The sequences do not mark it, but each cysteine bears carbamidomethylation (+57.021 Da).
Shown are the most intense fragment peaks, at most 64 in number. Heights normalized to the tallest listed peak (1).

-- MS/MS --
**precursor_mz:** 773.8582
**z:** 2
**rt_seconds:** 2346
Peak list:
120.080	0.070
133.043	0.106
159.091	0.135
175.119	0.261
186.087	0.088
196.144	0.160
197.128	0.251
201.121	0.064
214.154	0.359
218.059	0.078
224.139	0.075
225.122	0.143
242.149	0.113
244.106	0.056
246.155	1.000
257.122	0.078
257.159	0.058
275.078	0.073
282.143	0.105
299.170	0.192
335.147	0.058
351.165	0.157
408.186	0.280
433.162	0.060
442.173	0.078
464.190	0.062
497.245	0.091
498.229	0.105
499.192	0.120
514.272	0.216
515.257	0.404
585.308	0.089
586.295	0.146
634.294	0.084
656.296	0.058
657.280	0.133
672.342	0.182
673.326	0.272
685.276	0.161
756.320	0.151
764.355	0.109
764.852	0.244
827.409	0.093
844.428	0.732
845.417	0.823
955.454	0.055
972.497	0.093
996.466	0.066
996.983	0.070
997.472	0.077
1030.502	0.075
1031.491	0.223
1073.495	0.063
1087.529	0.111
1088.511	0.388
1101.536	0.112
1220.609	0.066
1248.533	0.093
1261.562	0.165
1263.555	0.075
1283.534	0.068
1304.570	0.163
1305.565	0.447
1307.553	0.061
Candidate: QLGCGWATSAPGN(deam)AR
Certainty: 0.98
Mods: deamidation on N13; Molecular formula: C64H99N21O22S; Error: +1.6 ppm; Bond coverage: 10 of 14; From protein: Scavenger receptor cysteine-rich domain-containing protein DMBT1 (DMBT1, Q9UGM3); Measured neutral mass: 1545.702 Da
Fragment assignments: 175.12 y1, 246.16 y2, 515.26 y5, 586.30 y6, 673.33 y7, 845.42 y9, 1031.49 y10, 1088.51 y11, 1248.53 y12, 1305.57 y13, 242.15 b2, 299.17 b3, 498.23 y5-NH3, 656.30 y7-NH3, 827.41 y9-H2O, 224.14 b2-H2O, 225.12 b2-NH3, 282.14 b3-NH3, 442.17 b4-NH3, 499.19 b5-NH3, 685.28 b6-NH3, 756.32 b7-NH3, 1283.53 b13-H2O, 214.15 a2, 764.85 p-H2O++, 218.06 int GC, 244.11 int GW, 275.08 int GCG, 133.04 imm(C(cam)), 159.09 imm(W)

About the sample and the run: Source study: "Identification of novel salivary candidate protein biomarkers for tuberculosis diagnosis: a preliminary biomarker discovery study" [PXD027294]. Organism of origin: Homo sapiens. Experimental condition: material: saliva. The digestion used trypsin. Fragmentation was carried out by HCD, with Q Exactive as the instrument.